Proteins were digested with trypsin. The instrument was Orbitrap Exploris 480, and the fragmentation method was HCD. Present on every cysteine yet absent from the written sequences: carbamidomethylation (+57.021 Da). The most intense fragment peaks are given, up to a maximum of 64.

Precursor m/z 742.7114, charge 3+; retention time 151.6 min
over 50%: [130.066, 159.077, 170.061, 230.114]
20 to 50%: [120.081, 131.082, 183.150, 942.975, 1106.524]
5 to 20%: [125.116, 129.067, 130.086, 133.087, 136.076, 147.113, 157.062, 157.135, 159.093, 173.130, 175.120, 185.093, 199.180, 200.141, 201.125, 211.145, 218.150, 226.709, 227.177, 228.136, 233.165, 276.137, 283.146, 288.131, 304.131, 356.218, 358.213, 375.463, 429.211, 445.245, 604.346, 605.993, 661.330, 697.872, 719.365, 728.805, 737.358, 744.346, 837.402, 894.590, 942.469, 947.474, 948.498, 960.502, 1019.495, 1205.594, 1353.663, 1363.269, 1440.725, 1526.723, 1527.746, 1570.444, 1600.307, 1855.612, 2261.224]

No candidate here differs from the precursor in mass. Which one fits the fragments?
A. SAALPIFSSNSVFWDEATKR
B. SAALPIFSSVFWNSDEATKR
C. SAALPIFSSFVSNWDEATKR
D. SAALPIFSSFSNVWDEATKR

The answer is SAALPIFSSFVSNWDEATKR, option C. For the b and y ions, the match counts are 8 for A, 9 for B, 11 for C and 9 for D.

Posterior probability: 99%
Peak labels:
y1: 175.120
y5: 604.346
y6: 719.365
y8: 1019.495
y9: 1106.524
y10: 1205.594
y13: 1526.723
y14(2+): 837.402
y16(2+): 942.469
b2: 159.077
b3: 230.114
a2: 131.082
internal-PIF: 358.213
internal-PIFS: 445.245
imm F: 120.081
imm W: 159.093
y16(2+) 13C: 942.975